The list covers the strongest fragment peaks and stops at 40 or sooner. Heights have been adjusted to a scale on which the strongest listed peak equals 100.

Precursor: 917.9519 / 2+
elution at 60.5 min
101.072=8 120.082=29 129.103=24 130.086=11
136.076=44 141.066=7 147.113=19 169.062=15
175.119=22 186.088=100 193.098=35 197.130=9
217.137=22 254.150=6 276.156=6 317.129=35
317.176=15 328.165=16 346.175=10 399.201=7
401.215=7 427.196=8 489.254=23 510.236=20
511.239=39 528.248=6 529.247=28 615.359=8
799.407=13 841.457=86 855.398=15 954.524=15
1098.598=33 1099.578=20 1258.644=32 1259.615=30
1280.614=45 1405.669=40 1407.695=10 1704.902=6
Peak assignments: 175.119: y1 +R | 615.359: y5 | 841.457: y7 +PE | 1098.598: y10 +GSL | 186.088: b2 +GQ | 317.129: b3 +M | 169.062: b2-NH3 | 328.165: internal-QAQ | 101.072: immonium Q | 120.082: immonium F
Likeliest peptide: GQMLFC[Carbamidomethyl]GSLPELQAQR (very strong, 99%)
Mods: carbamidomethylation on C6; Calculated mass: 1833.8866 Da; Error: +1.5 ppm; Explained intensity: 38%; Bond coverage: 6 of 15; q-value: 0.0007

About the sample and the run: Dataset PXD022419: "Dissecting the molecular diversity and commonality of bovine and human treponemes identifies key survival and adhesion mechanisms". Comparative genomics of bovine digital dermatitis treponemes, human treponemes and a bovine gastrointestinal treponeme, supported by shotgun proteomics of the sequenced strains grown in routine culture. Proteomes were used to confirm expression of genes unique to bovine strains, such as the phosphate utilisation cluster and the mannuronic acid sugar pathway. Conditions of this sample: material: cell pellet. The protease used was trypsin. Mass spectrometer: Q Exactive.